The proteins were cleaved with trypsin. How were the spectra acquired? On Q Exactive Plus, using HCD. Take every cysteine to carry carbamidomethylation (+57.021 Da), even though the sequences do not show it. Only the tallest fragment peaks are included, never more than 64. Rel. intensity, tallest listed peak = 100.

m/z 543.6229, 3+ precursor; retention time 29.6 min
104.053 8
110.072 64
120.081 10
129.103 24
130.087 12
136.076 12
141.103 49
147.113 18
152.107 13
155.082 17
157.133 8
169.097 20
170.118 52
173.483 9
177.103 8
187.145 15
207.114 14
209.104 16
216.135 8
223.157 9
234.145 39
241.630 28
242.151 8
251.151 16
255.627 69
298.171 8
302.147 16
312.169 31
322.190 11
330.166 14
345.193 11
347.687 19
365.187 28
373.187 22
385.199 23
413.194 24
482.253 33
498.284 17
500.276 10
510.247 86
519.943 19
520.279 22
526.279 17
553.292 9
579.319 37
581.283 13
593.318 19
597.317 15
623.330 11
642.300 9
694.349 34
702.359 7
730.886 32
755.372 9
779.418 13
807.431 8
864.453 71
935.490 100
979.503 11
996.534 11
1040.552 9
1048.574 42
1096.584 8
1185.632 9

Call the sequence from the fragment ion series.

The neutral mass is 1627.847 Da for the 3+ precursor at m/z 543.6229.

The y series goes from the C-terminus, and its starting value is water plus a proton (19.018):
y1 147.113: +128.095 = K
y2 234.145: +87.032 = S
y3 365.187: +131.042 = M
y? 579.319: +214.132 = a gap that could be L/I + T
y? 694.349: +115.030 = D
y? 807.431: +113.082 = L/I
y? 864.453: +57.022 = G
y? 935.490: +71.037 = A
y? 1048.574: +113.084 = L/I
y? 1185.632: +137.058 = H
Taking the last y ion from MH+ leaves 443.22 = an open gap

b series, read from the N-terminus, beginning at a proton (1.007):
b2 169.097: +168.090 = a gap that could be A + P
b4 373.187: +204.090 = a gap that could be F + G
b6 581.283: +208.096 = a gap that could be A + H

Joining the ladders at b 373.187 and y 1185.632: 71.04 = A

Result: [168.090 Da][204.090 Da]AHLAGLD[214.132 Da]MSK, incomplete where a mass is shown. L = Leu or Ile.

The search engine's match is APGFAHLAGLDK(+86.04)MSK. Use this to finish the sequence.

- AP: calculated 168.090, observed 168.090
- GF: calculated 204.090, observed 204.090
- K(+86.04): calculated 214.132, observed 214.132
The peptide's calculated mass is 1627.839 Da.

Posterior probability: 90%
Identified fragments:
104.053 → imm. M
110.072 → imm. H
120.081 → imm. F
129.103 → y1-H2O+
130.087 → y1-NH3+
141.103 → a2+
147.113 → y1+
155.082 → PG internal
169.097 → b2+
209.104 → AH internal
216.135 → y2-H2O+
223.157 → HL-CO internal
234.145 → y2+
242.151 → LAG internal
251.151 → HL internal
322.190 → AHL internal
330.166 → DK(+86.04) internal
345.193 → a4+
347.687 → b7++
365.187 → y3+
373.187 → b4+
413.194 → GFAH internal
500.276 → GLDK(+86.04) internal
510.247 → PGFAH internal
519.943 → y14+++
520.279 → y14+++ M+1
553.292 → a6+
579.319 → y4+
581.283 → b6+
593.318 → y10++
623.330 → PGFAHL internal
694.349 → y5+
730.886 → y13++
779.418 → y14++
807.431 → y6+
864.453 → y7+
935.490 → y8+
1048.574 → y9+
1185.632 → y10+